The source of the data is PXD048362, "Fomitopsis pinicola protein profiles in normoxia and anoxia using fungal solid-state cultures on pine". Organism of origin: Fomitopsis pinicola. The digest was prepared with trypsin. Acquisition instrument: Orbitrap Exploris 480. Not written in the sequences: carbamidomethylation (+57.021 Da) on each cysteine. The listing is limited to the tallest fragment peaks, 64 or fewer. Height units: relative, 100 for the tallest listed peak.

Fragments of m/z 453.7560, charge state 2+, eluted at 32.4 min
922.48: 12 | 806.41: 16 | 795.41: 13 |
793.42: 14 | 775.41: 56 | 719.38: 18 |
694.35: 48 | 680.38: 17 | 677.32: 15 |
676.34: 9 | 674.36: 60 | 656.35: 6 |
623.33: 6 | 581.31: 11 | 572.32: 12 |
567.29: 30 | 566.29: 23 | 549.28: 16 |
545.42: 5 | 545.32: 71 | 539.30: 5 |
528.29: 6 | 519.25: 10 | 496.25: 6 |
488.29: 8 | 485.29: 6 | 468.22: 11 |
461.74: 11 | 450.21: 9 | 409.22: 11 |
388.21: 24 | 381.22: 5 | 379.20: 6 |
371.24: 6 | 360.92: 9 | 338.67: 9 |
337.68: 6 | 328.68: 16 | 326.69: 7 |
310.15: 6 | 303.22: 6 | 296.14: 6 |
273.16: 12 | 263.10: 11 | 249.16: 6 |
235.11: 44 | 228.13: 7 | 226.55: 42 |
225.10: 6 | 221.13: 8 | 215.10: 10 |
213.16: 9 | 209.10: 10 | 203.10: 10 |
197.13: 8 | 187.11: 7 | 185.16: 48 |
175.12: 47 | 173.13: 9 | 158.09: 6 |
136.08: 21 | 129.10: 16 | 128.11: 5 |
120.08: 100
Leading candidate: IVQLYDR
Reliability: high, 95%
Monoisotopic mass: 905.4971 Da | Precursor error: +0.4 ppm | Share of listed intensity explained: 30% | Backbone bonds with an ion: 4 of 6 | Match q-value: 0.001 | Neutral mass: 905.497 Da | Order not fixed by the main ion series: L4-D6
Fragment annotation: 175.12 [y1], 566.29 [y4], 694.35 [y5], 793.42 [y6], 213.16 [b2], 158.09 [y1-NH3], 676.34 [y5-H2O], 677.32 [y5-NH3], 338.67 [y5-H2O^2+], 775.41 [y6-H2O], 388.21 [y6-H2O^2+], 185.16 [a2], 136.08 [imm. Y]
Probable second peptide in the scan: VSFSNPVR [z=2] - 187.11 [b2], 371.24 [y3], 485.29 [y4], 572.32 [y5], 719.38 [y6], 806.41 [y7]